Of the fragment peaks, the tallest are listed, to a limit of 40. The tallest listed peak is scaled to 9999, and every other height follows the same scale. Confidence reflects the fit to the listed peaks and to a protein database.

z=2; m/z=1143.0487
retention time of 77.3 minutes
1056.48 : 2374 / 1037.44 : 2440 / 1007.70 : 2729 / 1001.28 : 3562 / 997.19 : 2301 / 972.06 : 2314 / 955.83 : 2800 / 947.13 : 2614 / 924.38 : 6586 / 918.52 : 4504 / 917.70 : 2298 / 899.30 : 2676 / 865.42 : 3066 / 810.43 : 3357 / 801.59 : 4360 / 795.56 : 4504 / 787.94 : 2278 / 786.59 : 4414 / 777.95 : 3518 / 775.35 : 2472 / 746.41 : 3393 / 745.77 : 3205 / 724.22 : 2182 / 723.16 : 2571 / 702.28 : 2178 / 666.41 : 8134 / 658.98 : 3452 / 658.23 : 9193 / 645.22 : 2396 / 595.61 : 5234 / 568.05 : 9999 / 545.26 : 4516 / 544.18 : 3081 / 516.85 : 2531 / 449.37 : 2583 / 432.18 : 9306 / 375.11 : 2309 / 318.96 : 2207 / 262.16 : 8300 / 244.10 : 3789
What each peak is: b2+ at 244.10; y2+ at 262.16; y3+ at 375.11; y4+ at 432.18; b6+ at 544.18; b7+ at 658.23; y6+ at 666.41; y7+ at 795.56; b15++ at 810.43; b9+ at 918.52; y8+ at 924.38; b18++ at 955.83; y9+ at 1037.44
Proposed peptide: RSGSGVNPYC(+57.02)GLIEEAYGLDK
Confidence: 0.99
Elemental formula: C98H153N27O34S; Error: +1.5 ppm; Share of listed intensity explained: 44%; Backbone bonds with an ion: 11 of 20; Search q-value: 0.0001; Protein match: Importin subunit alpha-7 (Kpna6, O35345); Protein positions: 458-478; Observed mass: 2284.083 Da; Residues whose order the peaks leave open: R1-S2, G3-V6, P8-Y9, C10-L12, A16-Y17, D20-K21

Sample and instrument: Origin (species): Mus musculus. The study asks which proteins the TP53 target E3 ubiquitin ligase RNF144B controls during suppression of transformation. Oncogene-expressing (E1A and HRas G12V) mouse embryonic fibroblasts carrying a control shRNA against Renilla luciferase or an shRNA against Rnf144b were compared by label-free steady-state proteomics in three biological replicates each. Experimental condition: material: oncogene-expressing (E1A, HRas G12V) mouse embryonic fibroblasts; genotype: Rnf144b knockdown (shRNA); medium: DMEM with 10% FBS. Digest: trypsin. Measured on Orbitrap Eclipse (HCD). The fragment scans are low resolution (about ±0.5 m/z).